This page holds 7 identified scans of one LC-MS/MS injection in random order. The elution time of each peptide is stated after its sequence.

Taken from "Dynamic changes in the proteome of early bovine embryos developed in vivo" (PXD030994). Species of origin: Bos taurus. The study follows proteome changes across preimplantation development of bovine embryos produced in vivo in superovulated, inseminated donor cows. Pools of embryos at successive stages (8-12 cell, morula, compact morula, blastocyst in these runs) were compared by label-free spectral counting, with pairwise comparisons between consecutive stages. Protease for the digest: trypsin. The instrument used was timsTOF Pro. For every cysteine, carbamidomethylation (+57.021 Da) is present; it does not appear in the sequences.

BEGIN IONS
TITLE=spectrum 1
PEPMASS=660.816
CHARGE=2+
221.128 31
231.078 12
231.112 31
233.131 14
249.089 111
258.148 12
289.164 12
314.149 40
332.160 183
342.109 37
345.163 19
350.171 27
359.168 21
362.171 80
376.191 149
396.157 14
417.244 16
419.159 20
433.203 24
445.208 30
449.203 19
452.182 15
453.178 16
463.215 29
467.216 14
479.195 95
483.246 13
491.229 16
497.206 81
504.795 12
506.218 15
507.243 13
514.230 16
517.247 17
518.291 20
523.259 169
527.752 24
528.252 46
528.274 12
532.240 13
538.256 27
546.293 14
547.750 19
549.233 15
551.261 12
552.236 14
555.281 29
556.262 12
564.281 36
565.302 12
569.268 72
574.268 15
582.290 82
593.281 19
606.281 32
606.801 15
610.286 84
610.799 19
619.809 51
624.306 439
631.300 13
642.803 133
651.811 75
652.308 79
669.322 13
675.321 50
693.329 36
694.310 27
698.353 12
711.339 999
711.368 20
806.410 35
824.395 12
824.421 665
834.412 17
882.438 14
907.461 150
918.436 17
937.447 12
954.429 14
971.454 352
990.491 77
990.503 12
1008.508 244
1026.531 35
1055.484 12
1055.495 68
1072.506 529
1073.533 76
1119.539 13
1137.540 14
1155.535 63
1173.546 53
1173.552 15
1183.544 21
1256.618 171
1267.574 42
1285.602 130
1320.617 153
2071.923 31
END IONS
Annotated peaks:
- 289.164: y2
- 376.191: y3
- 523.259: y4
- 624.306: y5
- 711.339: y6
- 824.421: y7
- 971.454: y8
- 1072.506: y9
- 1173.552: y10
- 350.171: b3
- 497.206: b4
- 610.286: b5
- 359.168: y3-NH3
- 693.329: y6-H2O
- 694.310: y6-NH3
- 806.410: y7-H2O
- 907.461: y8-CH4SO
- 954.429: y8-NH3
- 1008.508: y9-CH4SO
- 1055.484: y9-NH3
- 527.752: y9-H2O(2+)
- 1155.535: y10-H2O
- 231.112: b2-H2O
- 332.160: b3-H2O
- 433.203: b4-CH4SO
- 479.195: b4-H2O
- 546.293: b5-CH4SO
- 221.128: a2
- 582.290: a5
- 651.811: prec-H2O(2+)
- 652.308: prec-NH3(2+)
- 1320.617: prec
- 231.078: int TM(ox)-H2O
- 249.089: int TM(ox)
- 362.171: int TM(ox)L
- 449.203: int TM(ox)LS
Candidates, best first:
1. FTTM(ox)LSTFSNR (prob. 99%)
Recorded at 43.7 min

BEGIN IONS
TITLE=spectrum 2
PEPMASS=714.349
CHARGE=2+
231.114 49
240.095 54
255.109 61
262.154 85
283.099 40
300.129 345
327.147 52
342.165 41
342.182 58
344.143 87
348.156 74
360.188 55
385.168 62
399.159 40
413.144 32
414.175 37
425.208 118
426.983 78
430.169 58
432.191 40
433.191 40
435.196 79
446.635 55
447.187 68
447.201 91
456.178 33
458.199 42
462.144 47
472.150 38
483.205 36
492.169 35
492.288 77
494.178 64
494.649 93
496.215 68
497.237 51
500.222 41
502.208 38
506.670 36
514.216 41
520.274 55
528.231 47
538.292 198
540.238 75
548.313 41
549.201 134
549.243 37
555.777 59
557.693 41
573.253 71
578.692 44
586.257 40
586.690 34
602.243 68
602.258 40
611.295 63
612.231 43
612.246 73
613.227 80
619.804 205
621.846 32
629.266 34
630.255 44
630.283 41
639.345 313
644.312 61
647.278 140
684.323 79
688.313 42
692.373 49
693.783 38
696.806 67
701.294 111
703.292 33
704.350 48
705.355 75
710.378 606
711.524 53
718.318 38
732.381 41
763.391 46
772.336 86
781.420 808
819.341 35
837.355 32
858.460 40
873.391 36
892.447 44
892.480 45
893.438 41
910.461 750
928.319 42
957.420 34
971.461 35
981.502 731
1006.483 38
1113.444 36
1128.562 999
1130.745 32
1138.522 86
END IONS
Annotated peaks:
- 262.154: y2
- 425.208: y3
- 538.292: y4
- 639.345: y5
- 710.378: y6
- 781.420: y7
- 910.461: y8
- 981.502: y9
- 1128.562: y10
- 300.129: b3
- 447.201: b4
- 647.278: b6
- 718.318: b7
- 692.373: y6-H2O
- 892.447: y8-H2O
- 893.438: y8-NH3
- 555.777: y10-H2O(2+)
- 619.804: y11-H2O(2+)
- 283.099: b3-NH3
- 430.169: b4-NH3
- 500.222: b5-H2O
- 629.266: b6-H2O
- 630.255: b6-NH3
- 701.294: b7-NH3
- 772.336: b8-NH3
- 873.391: b9-NH3
- 705.355: prec-H2O(2+)
- 348.156: int FAE
Candidates, best first:
1. NGQFAEAATLYSR (prob. 99%)
Recorded at 45.2 min

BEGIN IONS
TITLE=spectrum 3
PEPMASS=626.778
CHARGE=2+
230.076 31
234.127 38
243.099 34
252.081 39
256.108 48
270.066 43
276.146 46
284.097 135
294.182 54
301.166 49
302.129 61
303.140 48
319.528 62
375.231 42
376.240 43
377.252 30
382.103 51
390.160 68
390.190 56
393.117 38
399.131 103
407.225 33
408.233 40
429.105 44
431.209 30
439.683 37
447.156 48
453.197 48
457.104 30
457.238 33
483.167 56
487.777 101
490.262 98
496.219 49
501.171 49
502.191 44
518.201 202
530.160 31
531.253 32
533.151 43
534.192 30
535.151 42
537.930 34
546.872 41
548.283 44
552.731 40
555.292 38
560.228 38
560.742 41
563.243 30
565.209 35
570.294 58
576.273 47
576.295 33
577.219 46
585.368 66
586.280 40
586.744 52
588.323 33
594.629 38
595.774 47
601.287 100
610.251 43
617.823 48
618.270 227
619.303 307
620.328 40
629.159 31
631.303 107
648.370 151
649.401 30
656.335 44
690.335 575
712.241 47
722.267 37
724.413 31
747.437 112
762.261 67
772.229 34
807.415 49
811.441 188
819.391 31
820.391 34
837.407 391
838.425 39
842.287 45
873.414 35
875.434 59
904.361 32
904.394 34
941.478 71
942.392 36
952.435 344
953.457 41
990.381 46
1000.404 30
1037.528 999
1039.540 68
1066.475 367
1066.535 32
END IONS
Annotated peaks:
- 375.231: y3
- 490.262: y4
- 619.303: y5
- 690.335: y6
- 837.407: y7
- 952.435: y8
- 1066.475: y9
- 601.287: y5-H2O
- 819.391: y7-H2O
- 820.391: y7-NH3
- 399.131: b3-NH3
- 618.270: prec-NH3(2+)
Candidates, best first:
1. WNDFAEDSLR (prob. 99%)
Recorded at 49.0 min

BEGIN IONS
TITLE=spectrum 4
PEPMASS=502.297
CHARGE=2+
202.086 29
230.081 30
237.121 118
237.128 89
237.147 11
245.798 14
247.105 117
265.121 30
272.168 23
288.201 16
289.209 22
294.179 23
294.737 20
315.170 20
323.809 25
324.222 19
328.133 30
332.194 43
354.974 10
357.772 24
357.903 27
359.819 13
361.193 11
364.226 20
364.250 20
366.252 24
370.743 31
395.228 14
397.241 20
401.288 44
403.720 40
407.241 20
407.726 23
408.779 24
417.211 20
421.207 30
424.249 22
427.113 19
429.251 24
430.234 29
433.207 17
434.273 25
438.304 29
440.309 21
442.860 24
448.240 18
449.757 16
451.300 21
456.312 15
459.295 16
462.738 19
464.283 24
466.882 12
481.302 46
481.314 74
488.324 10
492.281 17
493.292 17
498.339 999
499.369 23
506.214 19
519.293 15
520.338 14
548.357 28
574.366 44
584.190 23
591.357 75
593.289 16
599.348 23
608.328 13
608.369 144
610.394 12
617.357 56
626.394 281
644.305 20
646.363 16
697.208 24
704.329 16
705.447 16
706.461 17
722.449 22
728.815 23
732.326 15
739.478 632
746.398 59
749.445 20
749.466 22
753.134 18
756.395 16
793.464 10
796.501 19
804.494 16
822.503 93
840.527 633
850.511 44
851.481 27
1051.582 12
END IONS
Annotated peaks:
- 288.201: y2
- 401.288: y3
- 498.339: y4
- 626.394: y5
- 739.478: y6
- 840.527: y7
- 265.121: b2
- 481.314: y4-NH3
- 722.449: y6-NH3
- 822.503: y7-H2O
- 247.105: b2-H2O
- 237.121: a2
- 493.292: prec-H2O(2+)
Candidates, best first:
1. YTLQPLLR (prob. 99%)
Recorded at 53.5 min

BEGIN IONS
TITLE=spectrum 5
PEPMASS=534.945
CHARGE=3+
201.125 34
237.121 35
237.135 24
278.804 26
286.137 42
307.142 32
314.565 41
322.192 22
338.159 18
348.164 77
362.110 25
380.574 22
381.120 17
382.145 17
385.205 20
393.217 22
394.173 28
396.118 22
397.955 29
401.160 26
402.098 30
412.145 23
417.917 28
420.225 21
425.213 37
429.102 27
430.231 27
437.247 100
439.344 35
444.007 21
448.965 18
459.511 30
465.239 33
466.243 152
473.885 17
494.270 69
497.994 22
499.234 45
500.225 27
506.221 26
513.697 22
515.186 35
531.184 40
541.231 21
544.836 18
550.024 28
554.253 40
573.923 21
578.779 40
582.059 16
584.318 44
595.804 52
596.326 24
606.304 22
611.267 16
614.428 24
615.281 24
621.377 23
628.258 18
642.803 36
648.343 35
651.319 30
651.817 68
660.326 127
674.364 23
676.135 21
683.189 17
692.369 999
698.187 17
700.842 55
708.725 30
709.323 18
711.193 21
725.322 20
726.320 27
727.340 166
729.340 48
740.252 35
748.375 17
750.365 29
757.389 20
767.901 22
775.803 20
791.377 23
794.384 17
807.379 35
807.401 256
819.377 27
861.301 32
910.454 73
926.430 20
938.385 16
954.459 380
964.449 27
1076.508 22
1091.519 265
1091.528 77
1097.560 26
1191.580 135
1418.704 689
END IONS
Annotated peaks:
- 322.192: y2
- 393.217: y3
- 494.270: y4
- 692.369: y6
- 807.401: y7
- 954.459: y8
- 1091.528: y9
- 595.804: y10(2+)
- 660.326: y11(2+)
- 1418.704: y12
- 674.364: y6-H2O
- 651.319: y11-H2O(2+)
- 651.817: y11-NH3(2+)
- 700.842: y12-H2O(2+)
- 757.389: y13-H2O(2+)
- 237.135: int VH
Candidates, best first:
1. AIVEVHFDPTTAFR (prob. 99%)
Recorded at 70.6 min

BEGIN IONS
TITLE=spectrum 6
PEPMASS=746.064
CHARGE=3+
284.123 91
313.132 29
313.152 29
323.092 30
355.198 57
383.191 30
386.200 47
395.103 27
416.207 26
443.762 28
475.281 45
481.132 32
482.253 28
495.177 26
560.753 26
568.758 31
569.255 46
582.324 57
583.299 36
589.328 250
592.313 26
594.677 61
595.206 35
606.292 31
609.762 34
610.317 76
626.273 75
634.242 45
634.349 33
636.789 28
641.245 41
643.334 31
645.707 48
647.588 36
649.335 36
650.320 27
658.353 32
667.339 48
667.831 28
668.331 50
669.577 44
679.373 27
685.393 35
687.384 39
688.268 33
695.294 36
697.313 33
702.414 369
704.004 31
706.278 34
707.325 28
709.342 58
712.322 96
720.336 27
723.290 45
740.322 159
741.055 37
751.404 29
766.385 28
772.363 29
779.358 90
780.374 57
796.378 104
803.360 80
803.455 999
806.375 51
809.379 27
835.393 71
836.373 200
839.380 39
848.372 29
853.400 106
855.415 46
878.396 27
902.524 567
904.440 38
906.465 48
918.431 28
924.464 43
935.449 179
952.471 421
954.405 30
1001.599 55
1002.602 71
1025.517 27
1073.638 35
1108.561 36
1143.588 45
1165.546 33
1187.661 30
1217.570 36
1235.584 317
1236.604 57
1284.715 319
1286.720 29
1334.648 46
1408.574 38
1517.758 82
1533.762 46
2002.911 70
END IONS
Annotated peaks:
- 475.281: y4
- 589.328: y5
- 702.414: y6
- 803.455: y7
- 902.524: y8
- 1001.599: y9
- 1187.661: y11
- 1284.715: y12
- 610.317: b6
- 667.339: b7
- 796.378: b8
- 853.400: b9
- 952.471: b10
- 1235.584: b13
- 1334.648: b14
- 685.393: y6-NH3
- 634.349: y12-NH3(2+)
- 592.313: b6-H2O
- 649.335: b7-H2O
- 650.320: b7-NH3
- 779.358: b8-NH3
- 835.393: b9-H2O
- 836.373: b9-NH3
- 935.449: b10-NH3
- 1217.570: b13-H2O
- 1517.758: b16-NH3
- 582.324: a6
- 284.123: int GPE
- 383.191: int EGVP
- 569.255: int PEGEGV
Candidates, best first:
1. VLNGPEGEGVPDAVVTLNSQIK (prob. 99%)
Recorded at 72.4 min

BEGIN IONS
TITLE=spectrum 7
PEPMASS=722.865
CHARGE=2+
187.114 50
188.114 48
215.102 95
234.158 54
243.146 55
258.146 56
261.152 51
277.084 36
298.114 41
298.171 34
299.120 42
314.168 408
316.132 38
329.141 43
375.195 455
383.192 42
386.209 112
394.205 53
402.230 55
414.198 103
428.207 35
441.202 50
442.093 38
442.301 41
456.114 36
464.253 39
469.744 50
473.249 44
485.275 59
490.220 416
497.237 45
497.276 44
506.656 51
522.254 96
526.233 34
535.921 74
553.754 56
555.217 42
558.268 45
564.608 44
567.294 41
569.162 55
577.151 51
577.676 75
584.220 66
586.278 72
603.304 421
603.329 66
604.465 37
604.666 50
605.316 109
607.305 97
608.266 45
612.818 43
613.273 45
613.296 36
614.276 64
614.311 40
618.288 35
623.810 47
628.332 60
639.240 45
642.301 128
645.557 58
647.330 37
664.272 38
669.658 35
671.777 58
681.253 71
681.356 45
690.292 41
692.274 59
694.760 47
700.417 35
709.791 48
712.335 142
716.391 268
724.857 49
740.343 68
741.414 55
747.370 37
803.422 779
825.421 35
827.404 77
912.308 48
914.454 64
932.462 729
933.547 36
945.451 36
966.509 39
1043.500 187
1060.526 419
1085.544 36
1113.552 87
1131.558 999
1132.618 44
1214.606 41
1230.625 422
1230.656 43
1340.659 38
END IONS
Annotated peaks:
- 261.152: y2
- 375.195: y4
- 490.220: y5
- 603.304: y6
- 716.391: y7
- 803.422: y8
- 932.462: y9
- 1060.526: y10
- 1131.558: y11
- 1230.625: y12
- 215.102: b2
- 314.168: b3
- 642.301: b6
- 243.146: y2-H2O
- 586.278: y6-NH3
- 914.454: y9-H2O
- 1043.500: y10-NH3
- 522.254: y10-NH3(2+)
- 1113.552: y11-H2O
- 607.305: y12-NH3(2+)
- 614.311: a6
- 329.141: int AQE
- 428.207: int VAQE
Candidates, best first:
1. DVVAQESLLDGGNK (prob. 99%)
Recorded at 46.9 min